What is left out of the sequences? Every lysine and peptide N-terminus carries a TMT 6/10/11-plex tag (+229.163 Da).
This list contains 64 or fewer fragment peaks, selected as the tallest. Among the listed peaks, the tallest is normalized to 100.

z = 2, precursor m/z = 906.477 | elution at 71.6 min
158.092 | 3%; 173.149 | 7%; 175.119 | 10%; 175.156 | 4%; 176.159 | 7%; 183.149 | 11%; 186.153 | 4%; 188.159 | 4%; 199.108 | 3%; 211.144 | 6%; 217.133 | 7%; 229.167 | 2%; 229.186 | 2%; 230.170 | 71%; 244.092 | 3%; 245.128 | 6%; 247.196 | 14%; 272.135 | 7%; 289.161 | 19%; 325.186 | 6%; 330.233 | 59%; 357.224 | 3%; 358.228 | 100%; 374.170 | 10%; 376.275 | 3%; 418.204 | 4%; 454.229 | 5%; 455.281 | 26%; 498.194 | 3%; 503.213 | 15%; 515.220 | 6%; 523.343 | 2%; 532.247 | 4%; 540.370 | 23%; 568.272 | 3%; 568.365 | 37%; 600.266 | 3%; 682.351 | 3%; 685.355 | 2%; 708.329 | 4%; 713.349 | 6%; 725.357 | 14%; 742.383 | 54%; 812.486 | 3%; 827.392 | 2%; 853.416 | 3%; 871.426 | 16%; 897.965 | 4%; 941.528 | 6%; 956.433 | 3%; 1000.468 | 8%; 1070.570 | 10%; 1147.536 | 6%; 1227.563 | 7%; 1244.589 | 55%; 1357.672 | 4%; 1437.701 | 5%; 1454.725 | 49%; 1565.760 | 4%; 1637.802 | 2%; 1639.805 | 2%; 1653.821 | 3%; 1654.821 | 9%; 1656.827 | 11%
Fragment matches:
- 358.228: b1
- 230.170: intact tag
- 330.233: a1
- 1244.589: y10
- 742.383: y6
- 1454.725: y12
- 568.365: b3
- 455.281: b2
- 540.370: a3
- 289.161: y2
- 871.426: y7
- 503.213: int PFEE
- 725.357: y6-NH3
- 183.149: int PI-CO
- 175.119: y1
- 374.170: int PFE
- 1070.570: b7
- 1000.468: y8
- 217.133: int PF-CO
- 272.135: y2-NH3
- 1227.563: y10-NH3
- 1147.536: y9
- 515.220: y4-NH3
- 941.528: b6
- 713.349: int PIPFEE
- 325.186: int PLN
- 211.144: int PI
- 245.128: int PF
- 454.229: int EPLN
- 1437.701: y12-NH3
- 532.247: y4
- 897.965: precursor-NH3++
- 418.204: y3
- 1357.672: y11
- 812.486: b5
- 244.092: int NE
- 853.416: y7-H2O
- 568.272: int PLNEN
- 600.266: int PFEEP
- 158.092: y1-NH3
Rank 1: QPIPFEEPLNENR - 99%
PTMs: only the fixed ones; Formula: C78[13C]4H127N20[15N]O25; Intensity explained: 87%; Bonds covered: 11 of 12; Observed mass: 1810.939 Da; Stretches of unproven order: P8-L9

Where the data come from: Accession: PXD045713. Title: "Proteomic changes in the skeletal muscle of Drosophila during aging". The sample was sourced from Drosophila melanogaster. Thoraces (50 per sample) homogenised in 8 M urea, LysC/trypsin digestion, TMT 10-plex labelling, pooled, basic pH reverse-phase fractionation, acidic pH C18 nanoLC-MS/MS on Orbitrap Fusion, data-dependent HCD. Sample details: run type: fraction series; strain: w1118; material: thorax (skeletal muscle), male; mixed conditions: age 1 week and 8 weeks; fraction: 9. The enzyme used for digestion was trypsin. Recorded with HCD fragmentation (instrument: Orbitrap Fusion).